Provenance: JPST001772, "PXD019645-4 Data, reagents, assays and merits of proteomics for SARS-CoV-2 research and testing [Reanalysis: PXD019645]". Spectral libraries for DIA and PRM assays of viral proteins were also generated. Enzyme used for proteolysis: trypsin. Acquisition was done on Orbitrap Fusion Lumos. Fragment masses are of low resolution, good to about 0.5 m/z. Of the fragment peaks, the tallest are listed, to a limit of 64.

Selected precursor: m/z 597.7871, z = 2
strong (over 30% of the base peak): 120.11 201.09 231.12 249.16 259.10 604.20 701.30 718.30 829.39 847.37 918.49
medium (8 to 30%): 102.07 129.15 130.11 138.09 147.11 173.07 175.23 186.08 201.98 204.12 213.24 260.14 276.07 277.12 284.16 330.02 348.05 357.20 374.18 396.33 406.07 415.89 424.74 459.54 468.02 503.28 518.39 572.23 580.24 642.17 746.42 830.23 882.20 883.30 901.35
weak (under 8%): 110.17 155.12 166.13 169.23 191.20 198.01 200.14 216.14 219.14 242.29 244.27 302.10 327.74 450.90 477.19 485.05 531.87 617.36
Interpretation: EFAENTENLK
Chance of being right: 99%
Chemical formula: C51H79N13O20
Theoretical neutral mass: 1193.5564 Da
Precursor error: +2.7 ppm
Explained intensity: 52%
Precursor neutral mass: 1193.560 Da
Order not fixed by the main ion series: E1-F2
Interpreted peaks:
a1	102.07
F immonium	120.11
y1-18	129.15
y1	147.11
y2-18	242.29
a2	249.16
b2-18	259.10
y2	260.14
b2	277.12
b3	348.05
y3-17	357.20
y3	374.18
b4	477.19
y4	503.28
y5	604.20
y6-17	701.30
y6	718.30
y7	847.37
y8	918.49